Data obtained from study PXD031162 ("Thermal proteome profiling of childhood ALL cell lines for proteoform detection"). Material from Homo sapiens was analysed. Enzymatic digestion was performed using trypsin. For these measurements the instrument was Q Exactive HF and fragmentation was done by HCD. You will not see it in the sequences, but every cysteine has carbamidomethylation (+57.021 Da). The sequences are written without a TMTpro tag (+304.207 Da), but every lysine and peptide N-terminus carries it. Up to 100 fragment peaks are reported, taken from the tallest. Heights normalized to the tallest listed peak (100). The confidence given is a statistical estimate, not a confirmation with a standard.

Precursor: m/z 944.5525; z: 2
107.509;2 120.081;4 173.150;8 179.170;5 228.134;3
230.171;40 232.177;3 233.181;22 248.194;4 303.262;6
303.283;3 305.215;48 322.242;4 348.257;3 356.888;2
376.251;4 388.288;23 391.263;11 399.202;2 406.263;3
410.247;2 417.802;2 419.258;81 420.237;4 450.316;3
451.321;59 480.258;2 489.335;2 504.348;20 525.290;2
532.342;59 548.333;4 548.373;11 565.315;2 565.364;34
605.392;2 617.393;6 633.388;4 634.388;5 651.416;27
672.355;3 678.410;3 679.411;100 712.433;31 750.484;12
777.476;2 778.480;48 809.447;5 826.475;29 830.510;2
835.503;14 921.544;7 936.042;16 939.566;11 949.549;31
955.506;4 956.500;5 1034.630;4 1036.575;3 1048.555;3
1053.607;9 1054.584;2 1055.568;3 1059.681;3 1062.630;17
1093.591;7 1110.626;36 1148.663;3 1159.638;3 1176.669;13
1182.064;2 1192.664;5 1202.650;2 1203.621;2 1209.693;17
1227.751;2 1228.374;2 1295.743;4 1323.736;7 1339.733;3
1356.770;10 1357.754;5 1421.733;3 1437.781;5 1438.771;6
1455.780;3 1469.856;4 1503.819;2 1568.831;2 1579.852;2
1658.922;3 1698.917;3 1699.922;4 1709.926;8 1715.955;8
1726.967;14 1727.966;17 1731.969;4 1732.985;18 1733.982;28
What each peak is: Imm-F (120.081); internal NL (228.134); tag ion (305.215); a1 (391.263); internal GNLN (399.202); b1 (419.258); y1 (451.321); a2 (504.348); b2 (532.342); y2-NH3 (548.333); y2 (565.364); a3 (651.416); b3 (679.411); y3 (712.433); a4 (750.484); b4 (778.480); y4-NH3 (809.447); y4 (826.475); b5 (835.503); a6 (921.544); parent-NH3^2 (936.042); y5 (939.566); b6 (949.549); a7 (1034.630); y6-NH3 (1036.575); y6 (1053.607); b7 (1062.630); y7-NH3 (1093.591); y7 (1110.626); b8-NH3 (1159.638); b8 (1176.669); y8-NH3 (1192.664); y8 (1209.693); a9 (1295.743); b9 (1323.736); y9-NH3 (1339.733); y9 (1356.770); b10 (1437.781); y10 (1469.856)
Proposed sequence: NLFVGNLNFNK (prob. 0.99)
PTMs: only the fixed ones
Chemical formula: C75[13C]14H140N18[15N]4O22
Backbone bonds with an ion: 10 of 10
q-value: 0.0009
Organism: Homo sapiens
Observed mass: 1887.090 Da
Cleavage: one end was not made by the enzyme